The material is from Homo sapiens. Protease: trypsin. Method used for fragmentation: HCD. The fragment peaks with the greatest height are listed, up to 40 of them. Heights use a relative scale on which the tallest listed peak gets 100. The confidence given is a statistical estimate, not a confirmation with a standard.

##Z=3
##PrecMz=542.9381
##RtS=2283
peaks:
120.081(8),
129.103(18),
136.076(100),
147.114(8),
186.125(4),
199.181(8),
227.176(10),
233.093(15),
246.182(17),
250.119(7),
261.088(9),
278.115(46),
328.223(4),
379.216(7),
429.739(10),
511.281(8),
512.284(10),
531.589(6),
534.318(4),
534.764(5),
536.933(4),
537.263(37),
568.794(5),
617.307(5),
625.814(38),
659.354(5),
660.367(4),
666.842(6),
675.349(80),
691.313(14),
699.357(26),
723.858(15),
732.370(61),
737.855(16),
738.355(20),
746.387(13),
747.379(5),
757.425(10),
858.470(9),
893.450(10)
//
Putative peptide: YNVNDKFSFHEVK, probability 99%
Elemental formula: C75H107N19O22
Monoisotopic mass: 1625.7838 Da
Matched intensity: 76%
Bond coverage: 11 of 12
Source protein: Rho-related BTB domain-containing protein 3 (RHOBTB3, O94955)
Order not shown by the fragments: H10-E11
Peak identities: 147.114: y1 | 246.182: y2 | 512.284: y4 | 659.354: y5 | 746.387: y6 | 893.450: y7 | 511.281: y8++ | 568.794: y9++ | 625.814: y10++ | 675.349: y11++ | 732.370: y12++ | 278.115: b2 | 691.313: b11++ | 129.103: y1-H2O | 617.307: y10-NH3++ | 666.842: y11-NH3++ | 723.858: y12-NH3++ | 261.088: b2-NH3 | 250.119: a2 | 536.933: precursor-H2O+++ | 537.263: precursor-NH3+++ | 120.081: F immonium | 136.076: Y immonium